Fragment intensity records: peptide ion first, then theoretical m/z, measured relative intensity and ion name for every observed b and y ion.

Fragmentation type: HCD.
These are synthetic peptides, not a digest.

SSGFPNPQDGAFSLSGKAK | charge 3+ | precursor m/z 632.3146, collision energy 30
147.113/4 y1
175.071/14 b2
218.150/3 y2
232.093/18 b3
345.711/1 y7++
379.161/9 b4
403.266/2 y4
419.245/1 y8++
490.298/12 y5
603.382/5 y6
604.817/2 y12++
653.344/98 y13++
690.414/12 y7
710.365/13 y14++
758.891/100 y15++
832.426/6 y16++
837.483/9 y8
860.936/8 y17++
908.520/1 y9
965.541/12 y10
1080.568/12 y11
1305.680/18 y13

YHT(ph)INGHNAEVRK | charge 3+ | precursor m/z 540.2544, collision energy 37
147.113/9 y1
301.130/100 b2
402.282/39 y3
512.768/19 y9++
531.325/20 y4
569.310/8 y10++
602.362/36 y5
716.405/69 y6
910.485/12 y8
1024.528/13 y9

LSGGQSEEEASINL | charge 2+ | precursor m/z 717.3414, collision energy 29
132.102/14 y1
201.123/25 b2
246.145/100 y2
315.166/13 b4
359.229/7 y3
443.225/15 b5
446.261/3 y4
530.257/5 b6
659.299/12 b7
788.342/19 b8
917.385/22 b9
988.422/24 b10
1075.454/23 b11
1188.538/5 b12

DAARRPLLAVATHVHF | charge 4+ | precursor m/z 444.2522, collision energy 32
166.086/85 y1
187.071/4 b2
270.140/22 y4++
285.659/9 b5++
303.145/52 y2
320.664/13 y5++
356.182/17 y6++
390.727/7 b7++
402.214/20 y3
405.716/2 y7++
441.235/3 y8++
447.269/23 b8++
458.265/9 b13+++
482.788/100 b9++
491.288/4 b14+++
497.777/5 y9++
532.322/72 b10++
536.974/7 b15+++
539.273/19 y4
567.841/54 b11++
570.311/3 b5
618.365/42 b12++
640.320/11 y5
686.894/41 b13++
711.357/12 y6
736.428/27 b14++

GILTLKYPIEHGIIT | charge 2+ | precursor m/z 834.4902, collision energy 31
171.113/12 b2
233.150/5 y2
284.197/18 b3
385.245/23 b4
498.329/7 b5
540.314/11 y5
585.830/2 y10++
626.424/2 b6
633.366/26 b11++
661.877/100 b12++
669.357/4 y6
692.895/4 y12++
718.419/40 b13++
749.437/4 y13++
774.961/17 b14++
782.441/4 y7
789.487/19 b7
879.493/18 y8
999.624/4 b9
1042.557/20 y9
1128.666/12 b10
1170.652/14 y10
1265.725/6 b11
1283.736/6 y11
1322.747/1 b12
1384.783/6 y12
1497.868/1 y13

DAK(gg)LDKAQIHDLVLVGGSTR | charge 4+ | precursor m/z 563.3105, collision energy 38
175.119/7 y1
187.071/1 b2
276.167/3 y2
288.659/2 y6++
363.199/5 y3
393.211/1 b6++
420.220/14 y4
429.209/12 b3
450.565/3 b11+++
477.242/100 y5
488.260/1 b12+++
542.293/4 b4
576.310/29 y6
577.320/8 y11++
617.831/8 b10++
657.320/2 b5
675.344/59 b11++
689.394/11 y7
731.886/28 b12++
781.420/16 b13++
785.415/1 b6
788.462/2 y8
837.962/1 b14++
856.452/2 b7
984.511/4 b8
1097.595/7 b9

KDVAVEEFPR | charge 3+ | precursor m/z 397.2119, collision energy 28
136.589/6 y2++
175.119/39 y1
210.124/6 y3++
244.129/23 b2
272.172/85 y2
343.198/22 b3
414.235/100 b4
419.240/66 y3
513.303/53 b5
531.267/8 y9++
548.283/74 y4
642.346/15 b6
677.325/43 y5
771.388/8 b7
776.394/2 y6

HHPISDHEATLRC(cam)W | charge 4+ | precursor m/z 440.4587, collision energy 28
138.066/10 b2++
205.097/7 y1
243.135/6 b4++
275.125/100 b2
275.465/21 b7+++
286.651/1 b5++
317.660/2 y4++
318.479/73 b8+++
342.158/35 b9+++
344.164/9 b6++
365.128/7 y2
368.184/6 y5++
372.178/2 b3
375.841/4 b10+++
412.694/45 b7++
463.219/4 y11+++
465.569/6 b12+++
468.224/1 y7++
477.215/18 b8++
485.262/2 b4
495.570/40 y12+++
512.733/13 b9++
518.913/6 b13+++
521.229/31 y3
536.753/14 y8++
563.257/7 b10++
572.294/1 b5
594.267/4 y9++
634.313/30 y4
637.783/54 y10++
687.321/20 b6
694.325/13 y11++
735.361/55 y5
742.851/5 y12++
806.398/43 y6
935.440/11 y7